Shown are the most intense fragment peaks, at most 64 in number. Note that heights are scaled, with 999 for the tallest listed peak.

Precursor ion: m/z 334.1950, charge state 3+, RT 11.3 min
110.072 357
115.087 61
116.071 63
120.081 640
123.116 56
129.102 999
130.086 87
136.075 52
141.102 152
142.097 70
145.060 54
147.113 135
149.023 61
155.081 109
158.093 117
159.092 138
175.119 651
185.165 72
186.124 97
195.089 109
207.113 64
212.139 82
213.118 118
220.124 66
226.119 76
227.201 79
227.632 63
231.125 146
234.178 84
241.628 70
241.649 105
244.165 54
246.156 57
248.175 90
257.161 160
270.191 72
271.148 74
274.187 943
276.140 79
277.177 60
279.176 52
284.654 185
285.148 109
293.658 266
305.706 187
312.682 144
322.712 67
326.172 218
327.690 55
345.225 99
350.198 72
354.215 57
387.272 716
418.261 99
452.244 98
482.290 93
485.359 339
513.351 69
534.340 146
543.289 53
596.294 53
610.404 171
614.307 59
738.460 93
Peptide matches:
1. GKHGSFLVR (near certain)
Mods: none; Formula: C45H73N15O11; Intensity explained: 39%; Protein: Tyrosine-protein phosphatase non-receptor type 11 (PTPN11, Q06124); Residues: 130-138; Organism: Homo sapiens; Measured neutral mass: 999.563 Da; Order taken from the database: G1-K2, H3-S5
Fragment annotation:
110.072 357 Imm-H
115.087 61 none
116.071 63 none
120.081 640 Imm-F
123.116 56 none
129.102 999 none
130.086 87 none
136.075 52 none
141.102 152 none
142.097 70 none
145.060 54 none
147.113 135 none
149.023 61 none
155.081 109 none
158.093 117 y1-NH3
159.092 138 none
175.119 651 y1
185.165 72 none
186.124 97 b2
195.089 109 none
207.113 64 none
212.139 82 none
213.118 118 none
220.124 66 none
226.119 76 none
227.201 79 none
227.632 63 none
231.125 146 none
234.178 84 none
241.628 70 none
241.649 105 none
244.165 54 none
246.156 57 none
248.175 90 none
257.161 160 y2-NH3
270.191 72 none
271.148 74 none
274.187 943 y2
276.140 79 none
277.177 60 none
279.176 52 none
284.654 185 none
285.148 109 none
293.658 266 none
305.706 187 none
312.682 144 none
322.712 67 none
326.172 218 none
327.690 55 none
345.225 99 none
350.198 72 none
354.215 57 none
387.272 716 y3
418.261 99 none
452.244 98 none
482.290 93 none
485.359 339 none
513.351 69 none
534.340 146 y4
543.289 53 none
596.294 53 b6-H2O
610.404 171 none
614.307 59 b6
738.460 93 none

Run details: This one is from Homo sapiens. The protease used was trypsin. How were the spectra acquired? On Q Exactive, using HCD.